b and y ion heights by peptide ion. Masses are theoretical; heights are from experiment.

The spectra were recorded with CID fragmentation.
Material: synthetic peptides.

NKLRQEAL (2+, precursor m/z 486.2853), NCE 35
203.139(4) y2
243.145(12) b2
356.229(12) b3
365.216(3) y6(2+)
385.219(25) b6(2+)
420.738(100) b7(2+)
429.264(59) y7(2+)
460.240(7) y4
512.330(4) b4
616.341(23) y5
640.389(4) b5
729.425(61) y6
769.432(6) b6
840.469(4) b7

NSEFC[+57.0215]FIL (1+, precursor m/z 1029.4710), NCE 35
478.193(4) b4
552.285(8) y4
638.224(7) b5
699.353(6) y5
785.292(31) b6
828.396(2) y6
898.376(100) b7
915.428(1) y7

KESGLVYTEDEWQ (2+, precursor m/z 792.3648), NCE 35
258.145(4) b2
333.156(20) y2
345.177(1) b3
462.198(2) y3
515.282(19) b5
561.769(2) b10(2+)
577.225(9) y4
614.351(100) b6
626.291(1) b11(2+)
706.268(13) y5
719.330(20) b12(2+)
777.414(69) b7
807.316(33) y6
878.462(22) b8
970.379(91) y7
1007.504(23) b9
1069.447(20) y8
1122.531(10) b10
1182.531(2) y9
1239.553(2) y10
1251.574(33) b11
1326.585(4) y11
1437.653(47) b12